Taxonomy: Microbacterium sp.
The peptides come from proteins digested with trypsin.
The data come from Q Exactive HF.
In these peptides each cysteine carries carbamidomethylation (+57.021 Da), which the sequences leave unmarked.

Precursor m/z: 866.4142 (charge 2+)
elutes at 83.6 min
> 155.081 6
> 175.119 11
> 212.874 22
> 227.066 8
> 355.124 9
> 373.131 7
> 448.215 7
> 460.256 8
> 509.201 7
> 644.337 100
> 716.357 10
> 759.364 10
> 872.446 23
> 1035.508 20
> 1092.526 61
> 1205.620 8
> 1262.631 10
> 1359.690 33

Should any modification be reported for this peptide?
The answer is no.

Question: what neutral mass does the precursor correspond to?
Result 1730.814 Da; calc: (m/z − 1.00728) × 2.

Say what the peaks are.
y1 +R (175.12); y4 +TGD (448.22); y6 +PV (644.34); y7 +D (759.36); y8 +L (872.45); y9 +Y (1035.51); y10 +G (1092.53); y11 +L (1205.62); y12 +G (1262.63); y13 +P (1359.69); b3 +EDQ (373.13); b2-H2O (227.07); b3-H2O (355.12); b5-H2O (509.20); int PG (155.08)

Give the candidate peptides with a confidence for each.
EDQPGLGYLDPVTGDR 99%

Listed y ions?
y1, y4, y6, y7, y8, y9, y10, y11, y12 and y13.

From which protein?
Glutamate ABC transporter substrate-binding protein (NMQ05_06635, A0ACD4BA15, Microbacterium maritypicum), residues 77 to 92; number of other genes with the same peptide: 1.